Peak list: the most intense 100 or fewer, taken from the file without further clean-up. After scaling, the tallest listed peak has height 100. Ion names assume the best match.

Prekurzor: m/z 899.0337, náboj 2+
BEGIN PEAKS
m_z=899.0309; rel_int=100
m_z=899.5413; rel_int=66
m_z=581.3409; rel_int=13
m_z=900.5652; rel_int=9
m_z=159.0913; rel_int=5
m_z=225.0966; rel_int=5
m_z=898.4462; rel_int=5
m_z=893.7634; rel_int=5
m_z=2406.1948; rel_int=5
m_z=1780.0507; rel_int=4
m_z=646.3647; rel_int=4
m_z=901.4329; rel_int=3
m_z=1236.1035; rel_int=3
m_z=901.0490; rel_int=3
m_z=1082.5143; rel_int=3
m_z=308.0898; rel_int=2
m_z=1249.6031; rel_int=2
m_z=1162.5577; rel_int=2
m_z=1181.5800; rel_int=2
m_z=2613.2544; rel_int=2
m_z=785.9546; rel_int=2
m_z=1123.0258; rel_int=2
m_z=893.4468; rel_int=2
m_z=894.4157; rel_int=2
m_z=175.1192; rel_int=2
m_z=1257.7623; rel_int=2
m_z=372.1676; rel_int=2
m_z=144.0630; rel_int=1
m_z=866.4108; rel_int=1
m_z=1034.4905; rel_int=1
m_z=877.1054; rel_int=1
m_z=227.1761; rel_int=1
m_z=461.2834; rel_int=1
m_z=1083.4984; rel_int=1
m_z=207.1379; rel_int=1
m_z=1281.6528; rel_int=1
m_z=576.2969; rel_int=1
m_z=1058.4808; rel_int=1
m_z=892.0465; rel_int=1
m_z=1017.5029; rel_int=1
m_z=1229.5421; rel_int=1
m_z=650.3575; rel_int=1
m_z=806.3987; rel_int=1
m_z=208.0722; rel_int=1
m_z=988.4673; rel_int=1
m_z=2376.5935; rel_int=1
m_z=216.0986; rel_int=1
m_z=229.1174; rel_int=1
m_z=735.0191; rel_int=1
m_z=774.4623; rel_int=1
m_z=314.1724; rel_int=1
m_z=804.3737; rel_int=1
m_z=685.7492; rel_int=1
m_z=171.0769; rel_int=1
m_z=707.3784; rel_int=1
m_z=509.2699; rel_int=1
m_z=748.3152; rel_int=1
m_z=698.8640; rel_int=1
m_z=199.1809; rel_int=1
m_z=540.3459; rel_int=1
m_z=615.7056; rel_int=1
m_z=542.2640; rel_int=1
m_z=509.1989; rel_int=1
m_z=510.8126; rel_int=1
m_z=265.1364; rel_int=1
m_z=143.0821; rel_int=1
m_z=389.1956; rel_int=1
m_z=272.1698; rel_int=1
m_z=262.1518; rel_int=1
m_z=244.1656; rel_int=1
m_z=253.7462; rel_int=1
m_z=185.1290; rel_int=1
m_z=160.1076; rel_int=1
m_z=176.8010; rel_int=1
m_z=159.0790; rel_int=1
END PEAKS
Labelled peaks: 175.1192 is y1; 262.1518 is y2; 461.2834 is y4; 646.3647 is y6; 774.4623 is y7; 785.9546 is y14(2+); 227.1761 is b2; 540.3459 is b5; 199.1809 is a2; 899.0309 is prec(2+)
Interpretation: ILLAELEQLKGQGK[Methyl]SR
ID confidence: low
Close rivals: none found
Precursor neutral mass: 1796.053 Da

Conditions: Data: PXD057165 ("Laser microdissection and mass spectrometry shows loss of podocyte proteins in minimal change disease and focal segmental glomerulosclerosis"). Sample from Homo sapiens. Recorded for this sample: material: kidney glomeruli (laser-microdissected, FFPE biopsy); clinical group: primary focal segmental glomerulosclerosis. The proteins underwent trypsin digestion. Source instrument: Q Exactive.